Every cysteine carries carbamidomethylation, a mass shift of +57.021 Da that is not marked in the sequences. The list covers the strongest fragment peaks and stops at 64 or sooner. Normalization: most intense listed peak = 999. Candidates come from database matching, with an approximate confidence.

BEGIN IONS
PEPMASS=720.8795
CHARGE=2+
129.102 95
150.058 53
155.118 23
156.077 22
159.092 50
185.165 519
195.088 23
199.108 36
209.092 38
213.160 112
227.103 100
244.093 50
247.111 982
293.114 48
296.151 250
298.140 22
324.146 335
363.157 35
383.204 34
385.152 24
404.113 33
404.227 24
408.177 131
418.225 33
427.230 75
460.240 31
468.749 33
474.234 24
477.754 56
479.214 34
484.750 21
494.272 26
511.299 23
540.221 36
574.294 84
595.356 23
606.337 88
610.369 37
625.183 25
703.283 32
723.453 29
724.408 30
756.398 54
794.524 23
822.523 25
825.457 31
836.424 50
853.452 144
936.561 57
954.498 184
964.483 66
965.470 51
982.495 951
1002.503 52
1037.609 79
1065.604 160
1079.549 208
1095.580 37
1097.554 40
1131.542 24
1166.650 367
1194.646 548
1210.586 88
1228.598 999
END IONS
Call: VIPERKVNEEPM
Certainty: confident
Molecular formula: C62H105N17O20S
Calculated mass: 1439.7442 Da
Explained intensity: 56%
Measured neutral mass: 1439.744 Da
Residues whose order the peaks leave open: V1-I2
Ions assigned: {"y1": 150.058, "a2": 185.165, "int(PE-CO)": 199.108, "int(PE-H2O)": 209.092, "b2": 213.160, "int(PE)": 227.103, "int(NE)": 244.093, "y2": 247.111, "int(PER)": 383.204, "int(PERK)": 511.299, "b5": 595.356, "int(PERKV)": 610.369, "b6": 723.453, "int(PERKVN)": 724.408, "a7": 794.524, "b7": 822.523, "b8": 936.561, "y8": 1002.503, "a9": 1037.609, "b9": 1065.604, "y9": 1131.542, "a10": 1166.650, "b10": 1194.646, "y10-H2O": 1210.586, "y10": 1228.598}

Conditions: The sample was prepared from Caenorhabditis elegans. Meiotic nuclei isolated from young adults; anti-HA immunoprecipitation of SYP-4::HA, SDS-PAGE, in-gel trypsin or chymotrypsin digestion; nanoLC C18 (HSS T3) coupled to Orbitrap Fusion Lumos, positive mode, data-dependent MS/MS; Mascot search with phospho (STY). Sample details: strain: syp-4::ha(ie29); gfp::cosa-1(meIs8); genotype: HA-tagged SYP-4, GFP-tagged COSA-1; material: meiotic nuclei from germline; time: young adult (48 hours after L1); medium: peptone-enriched nematode growth medium with E. coli OP50; treatment: bait: anti-HA antibody (SYP-4::HA); extract: anti-HA immunoprecipitation, in-gel digestion. The proteins had been digested by chymotrypsin.